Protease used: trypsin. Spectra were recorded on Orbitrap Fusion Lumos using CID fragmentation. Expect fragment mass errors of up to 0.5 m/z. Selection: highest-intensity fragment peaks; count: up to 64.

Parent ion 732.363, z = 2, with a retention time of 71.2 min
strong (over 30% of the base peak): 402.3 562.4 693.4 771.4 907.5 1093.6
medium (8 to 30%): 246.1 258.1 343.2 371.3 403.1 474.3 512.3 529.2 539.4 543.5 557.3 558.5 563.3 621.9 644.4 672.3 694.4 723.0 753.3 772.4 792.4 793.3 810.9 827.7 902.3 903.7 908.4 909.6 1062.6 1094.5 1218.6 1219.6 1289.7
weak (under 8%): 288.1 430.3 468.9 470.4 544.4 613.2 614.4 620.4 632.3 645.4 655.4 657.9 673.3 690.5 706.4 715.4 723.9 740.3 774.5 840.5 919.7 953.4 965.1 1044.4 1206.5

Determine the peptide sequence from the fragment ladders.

Converting the precursor at m/z 732.363 (2+) to neutral mass gives 1462.711 Da.

y series, C-terminal end first, starting from the mass of water plus a proton (19.018):
y2 246.1: +227.1 = a gap that could be A + R, or K/Q + V, or L/I + N
y? 402.3: +156.2 = a gap that could be R, or G + V
y? 562.4: +160.1 = C(+57.02)
y? 693.4: +131.0 = M
y? 792.4: +99.0 = V
y? 907.5: +115.1 = D
y? 1093.6: +186.1 = W
y? 1206.5: +112.9 = L/I
MH+ minus the last y ion: 257.2 = a gap that could be A + W, or C(+57.02) + P, or E + K/Q, or R + T

b fragments, read from the N-terminus, starting with one proton (1.007):
b? 258.1: +257.1 = a gap that could be A + W, or C(+57.02) + P, or E + K/Q, or R + T
b? 371.3: +113.2 = L/I
b? 557.3: +186.0 = W
b? 672.3: +115.0 = D
b? 771.4: +99.1 = V
b? 1062.6: +291.2 = a gap that could be C(+57.02) + M, or K/Q + Y
b? 1218.6: +156.0 = a gap that could be R, or G + V
b? 1289.7: +71.1 = A
How far from the last b ion to MH+ minus water? 156.0 = R

Result: [257.1]LWDVMC[Carbamidomethyl][156.0]AR, incomplete where a mass is shown. Any L could be I.

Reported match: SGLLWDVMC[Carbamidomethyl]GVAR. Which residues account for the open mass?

SGL weighs 257.138, for the gap of 257.1.
GV weighs 156.090, for the gap of 156.0.
Calculated mass 1462.706 Da; observed 1462.711 Da.

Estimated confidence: 0.99
Peak annotations: 246.1 (y2) | 402.3 (y4) | 562.4 (y5) | 693.4 (y6) | 792.4 (y7) | 907.5 (y8) | 1093.6 (y9) | 1206.5 (y10) | 258.1 (b3) | 371.3 (b4) | 557.3 (b5) | 672.3 (b6) | 771.4 (b7) | 1062.6 (b9) | 1218.6 (b11) | 1289.7 (b12) | 774.5 (y7-H2O) | 539.4 (b5-H2O) | 655.4 (b6-NH3) | 753.3 (b7-H2O) | 1044.4 (b9-H2O) | 343.2 (a4) | 529.2 (a5) | 644.4 (a6) | 403.1 (y4 13C) | 558.5 (b5 13C) | 563.3 (y5 13C) | 673.3 (b6 13C) | 694.4 (y6 13C) | 772.4 (b7 13C) | 793.3 (y7 13C) | 908.4 (y8 13C) | 1094.5 (y9 13C) | 1219.6 (b11 13C)